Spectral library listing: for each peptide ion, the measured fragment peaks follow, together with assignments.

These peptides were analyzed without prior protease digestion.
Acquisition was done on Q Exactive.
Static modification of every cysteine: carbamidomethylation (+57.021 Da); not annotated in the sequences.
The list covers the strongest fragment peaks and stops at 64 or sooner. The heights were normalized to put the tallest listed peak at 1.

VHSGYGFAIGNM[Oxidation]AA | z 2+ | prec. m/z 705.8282
155.082(0.083)
166.061(0.168)
169.134(0.125)
173.093(0.089)
175.087(0.077)
181.098(0.079)
187.072(0.076)
191.085(0.090)
204.087(0.374)
209.140(0.091) a2
215.139(0.140)
220.108(0.157)
226.118(0.113)
237.135(0.887) b2
244.093(0.127)
244.129(0.110) y3-CH4SO
255.108(0.122)
262.087(0.157) int(NM[Oxidation])
263.139(0.878)
302.081(0.203)
308.126(0.123) y3
319.107(0.630) int(GNM[Oxidation])
346.152(0.111)
388.077(0.114)
390.143(0.166) int(GNM[Oxidation]A)
410.194(0.102) b8^2
431.156(0.157)
503.229(0.126)
512.215(0.122)
544.252(0.167) b5
550.300(0.120)
583.255(0.128) b6-H2O
593.140(0.120)
626.288(0.128)
635.340(0.139)
656.304(0.153)
691.880(0.440)
744.886(0.125)
748.340(0.205) b7
760.413(0.193)
801.363(0.231) b8-H2O
819.379(1.000) b8
932.467(0.763) b9
989.483(0.185) b10
1103.524(0.192) b11
Probability correct: 0.99

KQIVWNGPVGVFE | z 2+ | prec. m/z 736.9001
143.082(0.018)
148.061(0.183) y1
159.092(0.141) imm(W)
169.134(0.055) int(PV-CO)
171.077(0.026)
177.087(0.040)
183.150(0.049)
197.129(0.025) int(PV)
199.108(0.024)
201.124(0.101)
207.482(0.022)
209.092(0.024)
224.103(0.023)
226.154(0.026)
228.097(0.030)
240.135(0.046) b2-NH3
242.151(0.027) int(QI)
247.144(0.029) int(VF)
254.150(0.045) int(GPV)
257.161(0.030) b2
277.119(0.033) y2-H2O
295.129(1.000) y2
344.145(0.028)
353.219(0.046) b3-NH3
370.245(0.107) b3
382.245(0.046)
408.190(0.043)
410.240(0.049)
413.732(0.028) b7^2
469.314(0.206) b4
479.262(0.031)
500.293(0.032)
507.256(0.113)
509.249(0.038)
566.273(0.034)
616.871(0.033)
655.393(0.097) b5
693.342(0.040)
704.359(0.039) y7
710.364(0.041)
809.433(0.112) b7-NH3
826.457(0.158) b7
880.504(0.036)
966.508(0.039)
994.588(0.042) a9
999.537(0.053)
1000.539(0.125)
1022.579(0.125) b9
1062.583(0.053) b10-NH3
1079.601(0.378) b10
1150.672(0.055) a11
1161.649(0.119) b11-NH3
1178.671(0.391) b11
1187.617(0.054)
Probability correct: 0.99